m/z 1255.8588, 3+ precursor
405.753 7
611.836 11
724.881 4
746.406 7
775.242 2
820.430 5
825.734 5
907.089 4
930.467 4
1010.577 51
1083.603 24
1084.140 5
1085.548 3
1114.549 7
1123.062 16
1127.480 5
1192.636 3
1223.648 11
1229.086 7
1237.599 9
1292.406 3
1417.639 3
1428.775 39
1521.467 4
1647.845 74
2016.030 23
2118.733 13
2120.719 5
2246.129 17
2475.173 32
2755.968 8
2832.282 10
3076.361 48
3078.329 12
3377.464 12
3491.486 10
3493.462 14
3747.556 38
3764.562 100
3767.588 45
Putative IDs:
  SADDEGDAGDDEDGGDGGDRPDAGAPEPDAESPVRPVR, 90%
Mods: none
Molecular formula: C148H225N47O69
Error: +0.1 ppm
Intensity explained: 42%
Bond coverage: 11 of 37
From protein: Exonuclease V subunit alpha (SRIMR7_33185, A0ABY3ZA34)
Protein positions: 391-428
Taxon: Streptomyces rimosus
Neutral mass: 3764.555 Da
Annotated peaks: 405.75 [y7 2+]; 611.84 [y11 2+]; 724.88 [y13 2+]; 930.47 [y18 2+]; 1010.58 [y9]; 1085.55 [y21-H2O 2+]; 1114.55 [y22-NH3 2+]; 1123.06 [y22 2+]; 1229.09 [y25-NH3 2+]; 1237.60 [y25 2+]; 1292.41 [b13]; 1521.47 [b16]; 1647.85 [y16]; 2016.03 [y19]; 2118.73 [b22]; 3076.36 [y31]; 3377.46 [y34]

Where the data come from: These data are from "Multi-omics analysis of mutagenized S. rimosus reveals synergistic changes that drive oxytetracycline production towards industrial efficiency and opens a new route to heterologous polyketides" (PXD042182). Source organism: Streptomyces rimosus subsp. rimosus. Sample details: material: cells. The peptides result from digestion with trypsin. The spectra were recorded on Q Exactive HF. Fragment m/z values are singly charged equivalents where a charge could be assigned, and as recorded otherwise.